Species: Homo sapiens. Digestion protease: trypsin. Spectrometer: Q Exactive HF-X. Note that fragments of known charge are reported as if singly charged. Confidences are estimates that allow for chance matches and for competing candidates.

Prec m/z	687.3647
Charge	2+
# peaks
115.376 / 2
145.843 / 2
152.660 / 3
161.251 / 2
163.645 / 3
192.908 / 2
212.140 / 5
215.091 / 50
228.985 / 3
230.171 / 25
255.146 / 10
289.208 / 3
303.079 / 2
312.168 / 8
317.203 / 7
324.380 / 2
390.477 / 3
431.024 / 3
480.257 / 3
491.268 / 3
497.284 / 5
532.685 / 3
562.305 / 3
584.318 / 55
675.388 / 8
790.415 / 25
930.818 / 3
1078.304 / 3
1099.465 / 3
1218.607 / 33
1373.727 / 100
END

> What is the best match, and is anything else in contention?
(tmt)-SSSALDSPAGPR
P(correct): 99%

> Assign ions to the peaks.
  230.17 cleaved tag
  255.15 y2-NH3
  289.21 a1
  312.17 y3-NH3
  317.20 b1
  480.26 y5-NH3
  491.27 b3
  497.28 y5
  562.31 b4
  584.32 y6
  675.39 b5
  790.42 b6
  1373.73 precursor

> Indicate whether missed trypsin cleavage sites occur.
None present.